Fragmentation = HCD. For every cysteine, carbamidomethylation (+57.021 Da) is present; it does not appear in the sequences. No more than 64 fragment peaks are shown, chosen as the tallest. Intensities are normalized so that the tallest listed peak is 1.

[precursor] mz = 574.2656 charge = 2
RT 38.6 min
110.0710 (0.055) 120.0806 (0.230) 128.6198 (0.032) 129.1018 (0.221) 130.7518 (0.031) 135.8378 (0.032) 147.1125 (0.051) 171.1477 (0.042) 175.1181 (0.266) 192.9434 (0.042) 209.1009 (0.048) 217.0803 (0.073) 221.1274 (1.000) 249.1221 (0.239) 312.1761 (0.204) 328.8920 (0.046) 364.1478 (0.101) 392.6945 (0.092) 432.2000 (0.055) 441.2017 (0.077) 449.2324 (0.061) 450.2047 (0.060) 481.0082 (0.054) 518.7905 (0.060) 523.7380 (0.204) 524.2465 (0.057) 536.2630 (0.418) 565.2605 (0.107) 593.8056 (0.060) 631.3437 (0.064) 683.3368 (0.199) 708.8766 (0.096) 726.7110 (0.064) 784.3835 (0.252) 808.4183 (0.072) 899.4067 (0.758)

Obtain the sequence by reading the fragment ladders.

The neutral mass is 1146.517 Da for the 2+ precursor at m/z 574.2656.

Beginning at water plus a proton (19.018), read the y ions from the C-terminus:
y1 175.1181: +156.1003 = R
y2 312.1761: +137.0580 = H
y3 449.2324: +137.0563 = H
y4 536.2630: +87.0306 = S
y5 683.3368: +147.0738 = F
y6 784.3835: +101.0467 = T
y7 899.4067: +115.0232 = D
The last y ion falls 248.12 short of MH+, which corresponds to a gap, perhaps F + T

Starting from a proton (1.007), the b series reads from the N-terminus:
b2 249.1221: +248.1148 = a gap, perhaps F + T
b3 364.1478: +115.0257 = D

Partial sequence: [248.1148]DTFSHHR.

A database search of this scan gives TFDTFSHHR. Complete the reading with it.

- TF: calculated 248.116, observed 248.1148
The whole peptide comes to 1146.521 Da, against 1146.517 measured.

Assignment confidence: almost certain
Fragment annotation: Imm-H = 110.0710 | Imm-F = 120.0806 | y1 = 175.1181 | internal-DT = 217.0803 | a2 = 221.1274 | b2 = 249.1221 | y2 = 312.1761 | b3 = 364.1478 | y6++ = 392.6945 | y3-NH3 = 432.2000 | y7-H2O++ = 441.2017 | y3 = 449.2324 | y7++ = 450.2047 | y8++ = 523.7380 | y4 = 536.2630 | p-H2O++ = 565.2605 | y5 = 683.3368 | y6 = 784.3835 | y7 = 899.4067